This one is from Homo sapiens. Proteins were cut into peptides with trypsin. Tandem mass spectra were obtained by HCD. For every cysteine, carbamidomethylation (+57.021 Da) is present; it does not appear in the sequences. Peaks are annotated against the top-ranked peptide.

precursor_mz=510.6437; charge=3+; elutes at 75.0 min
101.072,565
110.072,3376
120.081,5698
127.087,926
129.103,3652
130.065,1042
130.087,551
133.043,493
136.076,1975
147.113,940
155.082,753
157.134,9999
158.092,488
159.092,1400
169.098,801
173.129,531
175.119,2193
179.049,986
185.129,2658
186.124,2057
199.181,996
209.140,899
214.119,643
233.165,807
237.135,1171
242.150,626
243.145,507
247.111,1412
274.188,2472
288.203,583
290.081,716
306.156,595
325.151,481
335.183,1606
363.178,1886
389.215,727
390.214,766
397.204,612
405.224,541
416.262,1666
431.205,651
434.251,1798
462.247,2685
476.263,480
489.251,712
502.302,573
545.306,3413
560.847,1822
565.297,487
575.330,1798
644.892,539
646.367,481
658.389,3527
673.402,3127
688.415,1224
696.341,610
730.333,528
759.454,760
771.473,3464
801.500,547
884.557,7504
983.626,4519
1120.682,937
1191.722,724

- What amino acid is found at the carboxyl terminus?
  The residue is arginine (R).

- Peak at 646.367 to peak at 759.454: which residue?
  Between the peaks lies a gap of 113.087, matching leucine or isoleucine (L/I), for which the residue mass is 113.084.

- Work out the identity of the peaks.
  y1	175.119
y2	288.203
y3	416.262
y4	545.306
y5	658.389
y6	771.473
y7	884.557
y8	983.626
y9	1120.682
y9++	560.847
y10	1191.722
y11++	644.892
y12++	673.402
b2	185.129
b3	242.150
b7	646.367
b8	759.454
y1-NH3	158.092
a2	157.134
GP-CO internal	127.087
GP internal	155.082
PA internal	169.098
HV-CO internal	209.140
HV internal	237.135
PAH internal	306.156
GPAH internal	363.178
PAHV internal	405.224
imm Q	101.072
imm H	110.072

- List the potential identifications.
  - ALGPAHVLLLEQLR, 0.99